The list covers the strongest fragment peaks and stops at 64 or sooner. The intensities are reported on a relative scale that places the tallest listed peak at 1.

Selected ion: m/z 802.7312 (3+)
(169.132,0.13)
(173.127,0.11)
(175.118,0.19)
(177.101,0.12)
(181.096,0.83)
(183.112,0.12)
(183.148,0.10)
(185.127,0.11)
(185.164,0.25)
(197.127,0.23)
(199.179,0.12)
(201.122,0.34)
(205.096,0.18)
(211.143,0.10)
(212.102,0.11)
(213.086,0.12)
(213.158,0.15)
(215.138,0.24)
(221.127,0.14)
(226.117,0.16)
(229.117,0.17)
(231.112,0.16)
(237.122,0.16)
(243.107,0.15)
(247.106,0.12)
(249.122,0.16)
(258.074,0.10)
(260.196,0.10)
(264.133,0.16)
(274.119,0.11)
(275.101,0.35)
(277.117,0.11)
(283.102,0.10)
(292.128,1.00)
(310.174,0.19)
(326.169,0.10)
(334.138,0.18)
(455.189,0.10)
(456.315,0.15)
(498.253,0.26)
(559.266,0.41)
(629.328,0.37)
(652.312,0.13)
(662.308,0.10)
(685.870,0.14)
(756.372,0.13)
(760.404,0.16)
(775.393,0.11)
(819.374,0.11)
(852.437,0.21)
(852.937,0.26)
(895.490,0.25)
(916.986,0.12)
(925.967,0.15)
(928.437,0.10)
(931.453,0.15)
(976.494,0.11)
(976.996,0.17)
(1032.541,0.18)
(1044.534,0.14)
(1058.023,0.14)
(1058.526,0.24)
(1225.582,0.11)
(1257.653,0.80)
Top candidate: YQYTFGFELPQHGQLVSTYK
Probability correct: 99%
Elemental formula: C114H160N26O32
Error: +1.1 ppm
Intensity explained: 43%
Cleavages seen: 10 of 19
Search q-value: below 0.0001
Protein: Thioredoxin-interacting protein (TXNIP, A0A671WEV4)
Position in protein: 99-118
Measured neutral mass: 2405.172 Da
Order not fixed by the main ion series: Y1-Q2, G6-E8, P10-Q11, G13-V16, S17-T18, Y19-K20
Ion assignments: {"310.174": "y2+ +YK", "498.253": "y4+ +ST", "895.490": "y8+", "1032.541": "y9+ +H", "1257.653": "y11+ +PQ", "629.328": "y11++", "685.870": "y12++ +L", "852.437": "y15++ +GFE", "925.967": "y16++ +F", "976.494": "y17++ +T", "1058.023": "y18++ +Y", "292.128": "b2+ +YQ", "455.189": "b3+ +Y", "274.119": "b2-H2O+", "275.101": "b2-NH3+", "264.133": "a2+", "334.138": "int. GFE", "852.937": "y15++ M+1", "976.996": "y17++ M+1", "1058.526": "y18++ M+1"}

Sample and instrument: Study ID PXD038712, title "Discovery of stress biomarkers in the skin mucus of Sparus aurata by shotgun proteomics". The sample originates from Sparus aurata. Proteins were proteolysed with trypsin. Mass spectrometer used: Q Exactive.